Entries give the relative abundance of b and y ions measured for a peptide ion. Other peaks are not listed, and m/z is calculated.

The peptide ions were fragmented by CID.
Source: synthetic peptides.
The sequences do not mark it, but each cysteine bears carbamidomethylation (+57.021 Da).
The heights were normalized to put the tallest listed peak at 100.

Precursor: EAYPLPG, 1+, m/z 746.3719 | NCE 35
BEGIN PEAKS
> 364.150 4 (b3)
> 383.229 65 (y4)
> 461.203 3 (b4)
> 546.292 33 (y5)
> 574.287 100 (b5)
> 671.340 4 (b6)
END PEAKS

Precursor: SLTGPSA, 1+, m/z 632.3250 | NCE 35
BEGIN PEAKS
> 274.140 42 (y3)
> 331.161 26 (y4)
> 359.193 1 (b4)
> 432.209 100 (y5)
> 456.245 3 (b5)
> 543.277 14 (b6)
> 545.293 1 (y6)
END PEAKS

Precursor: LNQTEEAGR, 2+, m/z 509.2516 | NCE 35
BEGIN PEAKS
> 175.119 5 (y1)
> 228.134 30 (b2)
> 232.140 19 (y2)
> 303.178 27 (y3)
> 356.193 24 (b3)
> 395.688 35 (y7 2+)
> 432.220 44 (y4)
> 452.710 27 (y8 2+)
> 457.241 20 (b4)
> 561.263 55 (y5)
> 586.283 12 (b5)
> 662.310 100 (y6)
> 715.326 6 (b6)
> 786.363 6 (b7)
> 790.369 87 (y7)
> 843.384 2 (b8)
> 904.412 6 (y8)
END PEAKS

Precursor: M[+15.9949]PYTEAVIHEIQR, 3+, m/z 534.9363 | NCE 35
BEGIN PEAKS
> 175.119 5 (y1)
> 208.634 1 (y3 2+)
> 245.095 11 (b2)
> 273.156 2 (y4 2+)
> 303.178 5 (y2)
> 341.685 36 (y5 2+)
> 398.227 17 (y6 2+)
> 408.159 10 (b3)
> 416.262 14 (y3)
> 447.761 26 (y7 2+)
> 483.280 36 (y8 2+)
> 509.206 58 (b4)
> 529.752 5 (b9 2+)
> 545.304 30 (y4)
> 547.801 25 (y9 2+)
> 594.274 13 (b10 2+)
> 598.325 93 (y10 2+)
> 638.249 10 (b5)
> 650.816 6 (b11 2+)
> 679.857 100 (y11 2+)
> 682.363 30 (y5)
> 709.286 13 (b6)
> 714.845 3 (b12 2+)
> 728.383 61 (y12 2+)
> 795.447 12 (y6)
> 808.355 10 (b7)
> 894.516 5 (y7)
> 921.439 11 (b8)
> 965.553 1 (y8)
END PEAKS

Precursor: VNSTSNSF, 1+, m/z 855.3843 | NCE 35
BEGIN PEAKS
> 301.151 6 (b3)
> 367.161 9 (y3)
> 402.198 14 (b4)
> 454.193 28 (y4)
> 489.230 19 (b5)
> 555.241 29 (y5)
> 603.273 80 (b6)
> 642.273 100 (y6)
> 690.305 95 (b7)
> 756.316 29 (y7)
END PEAKS

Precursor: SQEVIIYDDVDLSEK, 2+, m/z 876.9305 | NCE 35
BEGIN PEAKS
> 276.155 2 (y2)
> 345.140 8 (b3)
> 363.187 10 (y3)
> 444.209 17 (b4)
> 476.271 5 (y4)
> 542.246 1 (y9 2+)
> 557.293 29 (b5)
> 591.298 13 (y5)
> 598.788 1 (y10 2+)
> 655.330 1 (y11 2+)
> 670.377 28 (b6)
> 690.367 5 (y6)
> 769.385 4 (y13 2+)
> 805.394 13 (y7)
> 833.440 24 (b7)
> 920.421 41 (y8)
> 948.467 4 (b8)
> 1063.494 3 (b9)
> 1083.484 100 (y9)
> 1162.563 9 (b10)
> 1196.568 89 (y10)
> 1277.590 6 (b11)
> 1309.652 47 (y11)
> 1390.674 11 (b12)
> 1408.721 8 (y12)
> 1477.706 4 (b13)
> 1537.763 7 (y13)
> 1606.748 2 (b14)
END PEAKS

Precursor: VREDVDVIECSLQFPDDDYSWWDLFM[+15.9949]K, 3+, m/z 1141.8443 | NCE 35
BEGIN PEAKS
> 441.217 7 (y3)
> 500.246 8 (b4)
> 528.272 3 (b9 2+)
> 554.301 11 (y4)
> 564.763 2 (y8 2+)
> 599.315 6 (b5)
> 608.287 3 (b10 2+)
> 646.294 1 (y9 2+)
> 651.803 5 (b11 2+)
> 669.328 23 (y5)
> 703.808 2 (y10 2+)
> 708.345 4 (b12 2+)
> 714.342 21 (b6)
> 772.375 17 (b13 2+)
> 813.410 28 (b7)
> 845.909 38 (b14 2+)
> 855.407 30 (y6)
> 867.361 82 (y13 2+)
> 894.435 2 (b15 2+)
> 926.494 44 (b8)
> 940.895 100 (y14 2+)
> 1004.925 24 (y15 2+)
> 1009.462 3 (b17 2+)
> 1041.486 24 (y7)
> 1055.537 27 (b9)
> 1061.467 11 (y16 2+)
> 1066.976 7 (b18 2+)
> 1104.983 16 (y17 2+)
> 1128.518 25 (y8)
> 1184.998 6 (y18 2+)
> 1215.567 13 (b10)
> 1249.519 21 (y19 2+)
> 1285.063 7 (b21 2+)
> 1291.582 16 (y9)
> 1302.599 9 (b11)
> 1306.061 5 (y20 2+)
> 1355.596 3 (y21 2+)
> 1378.103 4 (b22 2+)
> 1406.609 9 (y10)
> 1413.109 7 (y22 2+)
> 1415.683 23 (b12)
> 1435.616 10 (b23 2+)
> 1462.643 1 (y23 2+)
> 1520.157 3 (y24 2+)
> 1521.635 5 (y11)
> 1543.742 41 (b13)
> 1565.692 9 (b25 2+)
> 1636.662 5 (y12)
> 1639.210 4 (b26 2+)
> 1662.729 2 (y26 2+)
> 1690.811 29 (b14)
> 1733.715 73 (y13)
> 1880.784 19 (y14)
END PEAKS